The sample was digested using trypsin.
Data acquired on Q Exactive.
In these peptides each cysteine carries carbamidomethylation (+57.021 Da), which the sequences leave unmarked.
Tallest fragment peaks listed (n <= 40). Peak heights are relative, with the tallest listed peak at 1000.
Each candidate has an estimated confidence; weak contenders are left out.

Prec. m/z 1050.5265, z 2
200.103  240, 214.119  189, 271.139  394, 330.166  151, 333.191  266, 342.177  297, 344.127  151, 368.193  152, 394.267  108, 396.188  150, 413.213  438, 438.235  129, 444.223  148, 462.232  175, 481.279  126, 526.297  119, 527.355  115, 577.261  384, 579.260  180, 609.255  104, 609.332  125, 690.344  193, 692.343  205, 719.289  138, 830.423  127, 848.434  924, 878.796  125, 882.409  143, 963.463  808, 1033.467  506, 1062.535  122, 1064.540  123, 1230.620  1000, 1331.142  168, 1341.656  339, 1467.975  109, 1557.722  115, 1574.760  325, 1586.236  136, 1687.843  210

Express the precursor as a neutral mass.
The value is 2099.038 Da, the product of (m/z − 1.00728) and 2.

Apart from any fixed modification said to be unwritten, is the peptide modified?
The answer is yes: deamidation on N13.

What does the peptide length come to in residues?
Residues: 21.

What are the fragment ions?
| m/z | ion |
|---|---|
| 200.103 | AQ internal |
| 214.119 | b3 |
| 271.139 | AAQ internal |
| 330.166 | LTD internal |
| 342.177 | b4 |
| 396.188 | b5-NH3 |
| 413.213 | b5 |
| 526.297 | b6 |
| 579.260 | y5 |
| 609.332 | b7-H2O |
| 692.343 | y6 |
| 830.423 | y8-H2O |
| 848.434 | y8 |
| 963.463 | y9 |
| 1062.535 | y10 |
| 1230.620 | y12 |
| 1341.656 | y13-NH3 |
| 1557.722 | y15-NH3 |
| 1574.760 | y15 |
| 1687.843 | y16 |

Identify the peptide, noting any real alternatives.
AAAQALTDQPAVN(+0.98)GVIDDTTK 99%

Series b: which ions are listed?
b3, b4, b5 and b6.

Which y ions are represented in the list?
y5, y6, y8, y9, y10, y12, y15 and y16.